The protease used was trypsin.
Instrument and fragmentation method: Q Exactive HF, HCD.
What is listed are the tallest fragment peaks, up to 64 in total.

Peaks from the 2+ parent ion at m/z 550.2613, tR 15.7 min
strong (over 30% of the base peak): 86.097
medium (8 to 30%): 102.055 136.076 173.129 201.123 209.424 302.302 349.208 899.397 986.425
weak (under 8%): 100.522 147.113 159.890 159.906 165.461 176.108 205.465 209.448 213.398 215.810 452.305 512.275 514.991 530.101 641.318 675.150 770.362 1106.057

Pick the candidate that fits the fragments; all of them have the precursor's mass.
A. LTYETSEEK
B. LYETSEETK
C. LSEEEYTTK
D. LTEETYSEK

C (LSEEEYTTK). The b and y ions that match come to 2 for A, 2 for B, 8 for C and 2 for D.

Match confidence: 0.99
Assigned peaks:
| m/z | ion |
|---|---|
| 86.097 | immonium L/I |
| 102.055 | immonium E |
| 136.076 | immonium Y |
| 147.113 | y1 |
| 173.129 | a2 |
| 201.123 | b2 |
| 349.208 | y3 |
| 512.275 | y4 |
| 641.318 | y5 |
| 770.362 | y6 |
| 899.397 | y7 |
| 986.425 | y8 |